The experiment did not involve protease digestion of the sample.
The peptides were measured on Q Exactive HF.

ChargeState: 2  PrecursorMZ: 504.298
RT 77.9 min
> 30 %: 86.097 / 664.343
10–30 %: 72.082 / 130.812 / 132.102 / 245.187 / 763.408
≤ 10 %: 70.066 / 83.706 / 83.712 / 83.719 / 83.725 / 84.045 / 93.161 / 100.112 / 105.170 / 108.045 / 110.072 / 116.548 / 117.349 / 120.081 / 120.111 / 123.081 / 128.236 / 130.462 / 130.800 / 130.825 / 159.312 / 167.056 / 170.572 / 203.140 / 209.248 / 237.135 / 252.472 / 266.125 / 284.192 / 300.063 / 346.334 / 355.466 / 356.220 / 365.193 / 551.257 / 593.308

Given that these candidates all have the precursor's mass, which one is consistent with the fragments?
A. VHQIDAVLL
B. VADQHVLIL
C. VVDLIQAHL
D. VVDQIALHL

A
The matched b and y ions number 7 for A, 4 for B, 1 for C and 1 for D.

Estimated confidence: firm, 99%
Assigned peaks: {"72.082": "imm(V)", "84.045": "imm(Q-NH3)", "86.097": "imm(L/I)", "110.072": "imm(H)", "132.102": "y1", "237.135": "b2", "245.187": "y2", "266.125": "int HQ", "365.193": "b3", "593.308": "b5", "664.343": "b6", "763.408": "b7"}